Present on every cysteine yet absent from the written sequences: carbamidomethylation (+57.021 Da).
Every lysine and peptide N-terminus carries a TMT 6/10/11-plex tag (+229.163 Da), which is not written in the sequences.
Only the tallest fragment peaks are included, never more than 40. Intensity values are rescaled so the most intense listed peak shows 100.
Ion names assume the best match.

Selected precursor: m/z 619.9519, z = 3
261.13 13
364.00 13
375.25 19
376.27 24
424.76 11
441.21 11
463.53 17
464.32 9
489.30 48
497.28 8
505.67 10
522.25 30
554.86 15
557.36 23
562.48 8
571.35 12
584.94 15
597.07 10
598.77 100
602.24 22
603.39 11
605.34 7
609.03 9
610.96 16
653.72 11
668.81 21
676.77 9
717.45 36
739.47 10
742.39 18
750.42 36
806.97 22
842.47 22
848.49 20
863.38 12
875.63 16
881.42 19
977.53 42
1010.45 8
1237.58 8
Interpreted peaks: 375.25 -> y3; 522.25 -> y4; 750.42 -> y6; 881.42 -> y7; 441.21 -> y7++; 1010.45 -> y8; 505.67 -> y8++; 571.35 -> y9++; 717.45 -> b4; 848.49 -> b5; 424.76 -> b5++; 977.53 -> b6; 554.86 -> b7++; 1237.58 -> b8; 668.81 -> b9++; 806.97 -> b11++; 842.47 -> b12++; 863.38 -> y7-H2O; 562.48 -> y9-H2O++; 489.30 -> b2 or b6++
Best candidate: QMEVMEMEVM[Oxidation]EAR (99%)
PTMs: oxidation on M10
Formula: C72[13C]4H129N18[15N]O26S4
Theoretical neutral mass: 1856.8344 Da
Share of listed intensity explained: 53%
Backbone bonds with an ion: 9 of 12
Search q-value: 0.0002
From protein: Unconventional myosin-XVIIIa (MYO18A, Q92614)
Protein's organism: Homo sapiens
Neutral mass: 1856.834 Da

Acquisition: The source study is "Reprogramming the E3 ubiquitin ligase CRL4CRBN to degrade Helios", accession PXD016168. Biological source: Homo sapiens. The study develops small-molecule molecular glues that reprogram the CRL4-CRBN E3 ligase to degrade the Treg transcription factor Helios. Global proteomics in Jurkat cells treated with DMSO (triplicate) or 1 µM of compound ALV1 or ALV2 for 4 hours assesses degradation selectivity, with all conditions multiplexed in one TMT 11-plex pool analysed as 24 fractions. Recorded for this sample: run type: fraction series; strain: Jurkat; material: cells; health: T-cell acute lymphoblastic leukemia cell line; time: 4 hours; tmt channels: vehicle (DMSO) x3, ALV1 1 µM, ALV2 1 µM; fraction: 22. The protease here was trypsin. MS2 spectra: CID, acquired on Orbitrap Fusion Lumos. Fragment masses are of low resolution, good to about 0.5 m/z.